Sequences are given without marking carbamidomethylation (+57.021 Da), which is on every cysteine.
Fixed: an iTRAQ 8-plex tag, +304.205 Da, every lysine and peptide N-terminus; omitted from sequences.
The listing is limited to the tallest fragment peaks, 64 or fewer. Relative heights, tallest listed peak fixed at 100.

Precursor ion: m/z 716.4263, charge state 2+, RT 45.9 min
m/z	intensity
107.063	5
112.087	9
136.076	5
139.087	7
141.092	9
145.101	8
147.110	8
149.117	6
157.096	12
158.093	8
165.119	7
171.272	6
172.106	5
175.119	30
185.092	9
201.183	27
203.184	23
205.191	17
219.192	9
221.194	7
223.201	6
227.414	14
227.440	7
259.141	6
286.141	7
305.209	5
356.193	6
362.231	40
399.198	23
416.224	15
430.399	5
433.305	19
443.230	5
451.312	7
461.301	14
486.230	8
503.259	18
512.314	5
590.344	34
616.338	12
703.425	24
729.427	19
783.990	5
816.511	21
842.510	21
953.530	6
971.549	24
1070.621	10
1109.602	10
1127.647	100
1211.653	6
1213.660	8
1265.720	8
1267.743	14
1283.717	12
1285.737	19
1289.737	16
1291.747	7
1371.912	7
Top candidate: GVEILLSPSGR, 99%
PTMs: only the fixed ones
Formula: C56[13C]7H110N17[15N]O19
Calculated monoisotopic mass: 1430.8400 Da
Error: -1.4 ppm
Intensity explained: 47%
Cleavages seen: 8 of 10
Precursor neutral mass: 1430.838 Da
Identified fragments:
107.063	5	unassigned
112.087	9	R-NH3 immonium
136.076	5	unassigned
139.087	7	unassigned
141.092	9	unassigned
145.101	8	unassigned
147.110	8	unassigned
149.117	6	unassigned
157.096	12	internal SP-CO
158.093	8	y1-NH3+
165.119	7	unassigned
171.272	6	unassigned
172.106	5	unassigned
175.119	30	y1+
185.092	9	internal SP
201.183	27	unassigned
203.184	23	unassigned
205.191	17	unassigned
219.192	9	unassigned
221.194	7	unassigned
223.201	6	unassigned
227.414	14	unassigned
227.440	7	unassigned
259.141	6	unassigned
286.141	7	unassigned
305.209	5	cleaved tag
356.193	6	unassigned
362.231	40	b1+
399.198	23	y4-NH3+
416.224	15	y4+
430.399	5	unassigned
433.305	19	a2+
443.230	5	unassigned
451.312	7	unassigned
461.301	14	b2+
486.230	8	y5-NH3+
503.259	18	y5+
512.314	5	unassigned
590.344	34	b3+
616.338	12	y6+
703.425	24	b4+
729.427	19	y7+
783.990	5	unassigned
816.511	21	b5+
842.510	21	y8+
953.530	6	y9-H2O+
971.549	24	y9+
1070.621	10	y10+
1109.602	10	unassigned
1127.647	100	unassigned
1211.653	6	unassigned
1213.660	8	unassigned
1265.720	8	unassigned
1267.743	14	unassigned
1283.717	12	unassigned
1285.737	19	unassigned
1289.737	16	unassigned
1291.747	7	unassigned
1371.912	7	unassigned

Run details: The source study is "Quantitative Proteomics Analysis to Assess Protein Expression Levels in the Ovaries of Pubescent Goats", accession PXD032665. The origin of the sample is Capra hircus. Conditions of this sample: strain: Anhui white goat; material: ovary; itraq mix: prepubertal and pubertal ovaries. The enzyme used for digestion was trypsin. MS used: Q Exactive HF.